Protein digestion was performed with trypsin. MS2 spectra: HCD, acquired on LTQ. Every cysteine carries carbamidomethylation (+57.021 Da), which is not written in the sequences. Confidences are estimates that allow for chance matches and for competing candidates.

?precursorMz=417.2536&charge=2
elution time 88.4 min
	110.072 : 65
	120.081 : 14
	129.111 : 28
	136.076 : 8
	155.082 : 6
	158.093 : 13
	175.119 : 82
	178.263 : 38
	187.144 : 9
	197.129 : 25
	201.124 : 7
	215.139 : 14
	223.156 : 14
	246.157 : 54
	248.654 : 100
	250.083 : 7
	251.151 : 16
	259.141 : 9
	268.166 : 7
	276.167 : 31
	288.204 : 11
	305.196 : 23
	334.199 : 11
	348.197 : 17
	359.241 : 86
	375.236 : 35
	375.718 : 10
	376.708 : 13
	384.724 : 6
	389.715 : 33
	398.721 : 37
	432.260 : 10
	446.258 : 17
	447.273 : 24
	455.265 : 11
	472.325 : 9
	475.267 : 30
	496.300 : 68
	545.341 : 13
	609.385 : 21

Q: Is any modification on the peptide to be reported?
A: Yes, it carries cyclisation to pyroglutamate on the N-terminus.

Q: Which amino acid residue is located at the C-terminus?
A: The residue is arginine (R).

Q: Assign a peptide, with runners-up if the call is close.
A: (-17.03)-QILHIAR, firm

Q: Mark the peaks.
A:
Imm-H: 110.072
y1-NH3+: 158.093
y1+: 175.119
a2+: 197.129
int. LH-CO: 223.156
y2+: 246.157
y4++: 248.654
int. LH: 251.151
y5++: 305.196
y3+: 359.241
a4+: 447.273
b4+: 475.267
y4+: 496.300
y5+: 609.385